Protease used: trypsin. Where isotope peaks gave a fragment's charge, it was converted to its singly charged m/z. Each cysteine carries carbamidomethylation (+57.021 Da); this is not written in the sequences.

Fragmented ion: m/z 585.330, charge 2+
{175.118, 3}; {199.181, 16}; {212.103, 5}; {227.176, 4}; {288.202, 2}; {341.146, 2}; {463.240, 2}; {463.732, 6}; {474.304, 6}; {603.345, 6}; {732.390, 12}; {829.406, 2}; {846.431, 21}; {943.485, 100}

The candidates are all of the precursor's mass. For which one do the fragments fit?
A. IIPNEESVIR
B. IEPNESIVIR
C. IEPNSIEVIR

Answer: A

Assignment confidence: 99%
Identified fragments: [(175.118, "y1"), (288.202, "y2"), (474.304, "y4"), (603.345, "y5"), (732.390, "y6"), (846.431, "y7"), (943.485, "y8"), (227.176, "b2"), (829.406, "y7-NH3"), (463.240, "y8-H2O^2+"), (463.732, "y8-NH3^2+"), (199.181, "a2"), (212.103, "internal PN"), (341.146, "internal PNE")]